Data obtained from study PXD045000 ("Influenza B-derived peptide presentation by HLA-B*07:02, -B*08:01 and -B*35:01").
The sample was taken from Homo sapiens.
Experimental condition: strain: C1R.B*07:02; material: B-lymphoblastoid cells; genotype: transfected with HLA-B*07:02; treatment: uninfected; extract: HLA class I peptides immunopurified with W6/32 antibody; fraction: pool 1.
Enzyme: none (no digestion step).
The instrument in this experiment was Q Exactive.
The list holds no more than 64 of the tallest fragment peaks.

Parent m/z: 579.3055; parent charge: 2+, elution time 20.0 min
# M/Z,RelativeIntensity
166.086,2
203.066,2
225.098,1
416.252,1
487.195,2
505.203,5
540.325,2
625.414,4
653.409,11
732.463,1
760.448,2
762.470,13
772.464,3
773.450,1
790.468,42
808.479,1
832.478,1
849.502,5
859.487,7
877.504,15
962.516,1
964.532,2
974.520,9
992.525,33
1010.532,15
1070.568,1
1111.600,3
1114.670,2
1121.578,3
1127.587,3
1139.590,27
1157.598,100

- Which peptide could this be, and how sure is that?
  SPRKAIHSDF
Probability: 0.99
Other candidates: none found

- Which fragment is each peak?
  - y(1), 166.086
- int(SD), 203.066
- int(HS), 225.098
- y(4)-H2O, 487.195
- y(4), 505.203
- b(5), 540.325
- a(6), 625.414
- b(6), 653.409
- a(7), 762.470
- b(7)-H2O, 772.464
- b(7), 790.468
- a(8), 849.502
- b(8)-H2O, 859.487
- b(8), 877.504
- a(9), 964.532
- b(9)-H2O, 974.520
- b(9), 992.525
- y(9), 1070.568
- parent, 1157.598

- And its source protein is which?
  Katanin-interacting protein (KATNIP, O60303), residues 83 to 92.

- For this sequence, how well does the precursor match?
  We calculate m/z 579.3067, so the error is -2.1 ppm.

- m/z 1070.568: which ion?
  The peak at m/z 1070.568 is assigned to y(9), which represents the last 9 residues (PRKAIHSDF), charge 1+.